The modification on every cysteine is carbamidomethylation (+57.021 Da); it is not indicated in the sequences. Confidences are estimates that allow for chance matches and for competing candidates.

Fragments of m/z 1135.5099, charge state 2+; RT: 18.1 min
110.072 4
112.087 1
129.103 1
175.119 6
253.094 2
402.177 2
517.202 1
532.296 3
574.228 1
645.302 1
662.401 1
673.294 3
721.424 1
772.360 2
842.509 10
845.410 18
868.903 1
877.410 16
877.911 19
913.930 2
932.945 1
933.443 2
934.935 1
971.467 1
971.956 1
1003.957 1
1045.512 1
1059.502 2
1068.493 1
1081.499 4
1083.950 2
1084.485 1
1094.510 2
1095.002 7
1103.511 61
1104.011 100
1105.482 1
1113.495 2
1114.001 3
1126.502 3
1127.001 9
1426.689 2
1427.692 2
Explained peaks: 175.119: y1 +R; 532.296: y4 +SNR; 877.410: y15++; 934.935: y16++ +D; 402.177: b3 +TYH; 517.202: b4 +D; 574.228: b5 +G; 673.294: b6 +V; 772.360: b7 +V; 845.410: y15-CH4SO++; 868.903: y15-NH3++; 645.302: a6; 1103.511: precursor-CH4SO++; 1126.502: precursor-H2O++; 1127.001: precursor-NH3++; 110.072: imm(H); 112.087: imm(R-NH3); 877.911: y15++ M+1; 1104.011: precursor-CH4SO++ M+1
Peptide: TYHDGVVTINM[Oxidation]MCAESNRR
P(correct): 50%
Competing matches: TYHDGVVTINMM[Oxidation]CAESNRR (40%)
Source protein: Complement factor D (Cfd, P03953)
Position in protein: 184-202

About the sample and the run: The sample was sourced from Mus musculus. The sample: strain: immortalized brown preadipocytes; material: conditioned medium of differentiated brown adipocytes; medium: serum-free medium, 24 h; extract: 3-kDa concentrated secreted proteins, in-gel tryptic digest. Digestion of the proteins employed trypsin. Source instrument: Q Exactive.